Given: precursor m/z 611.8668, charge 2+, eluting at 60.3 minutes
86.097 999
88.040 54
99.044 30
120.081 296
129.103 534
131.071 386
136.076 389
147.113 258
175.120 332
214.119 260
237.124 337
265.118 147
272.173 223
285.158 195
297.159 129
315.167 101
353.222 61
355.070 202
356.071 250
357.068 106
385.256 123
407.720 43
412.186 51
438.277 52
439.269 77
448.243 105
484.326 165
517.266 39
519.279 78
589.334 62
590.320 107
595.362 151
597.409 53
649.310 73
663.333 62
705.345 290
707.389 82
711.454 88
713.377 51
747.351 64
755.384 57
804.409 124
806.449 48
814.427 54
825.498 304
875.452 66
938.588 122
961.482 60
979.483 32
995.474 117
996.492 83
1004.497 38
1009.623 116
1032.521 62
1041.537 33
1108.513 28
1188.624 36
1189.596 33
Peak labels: L/I immonium at 86.097, y1 at 175.120, b2 at 214.119, y2 at 272.173, b3 at 285.158, y3 at 385.256, y4 at 484.326, y5 at 597.409, y6 at 711.454, y7 at 825.498, y8 at 938.588, y9 at 1009.623
Assignment: VNALNNIVLPR
Confidence: firm, 99%
Calculated mass: 1221.7194 Da | Precursor mass error: -0.3 ppm | Backbone bonds with an ion: 9 of 10 | Protein match: V-type proton ATPase subunit D, putative (PF3D7_1341900, Q8IDS0) | Protein's organism: Plasmodium falciparum | Residues whose order the peaks leave open: V1-N2
Apparently also in the isolation window: TLKGETTTEAVDAATAEK (3+), giving y1 at 147.113, y4 at 448.243, y5 at 519.279, y6 at 590.320, y7 at 705.345, y8 at 804.409, y9 at 875.452, b9 at 961.482, y10 at 1004.497, b10 at 1032.521

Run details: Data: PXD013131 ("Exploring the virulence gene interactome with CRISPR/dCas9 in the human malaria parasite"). Taxon: Plasmodium falciparum 3D7. Digest: trypsin. Acquisition: HCD on Q Exactive HF-X.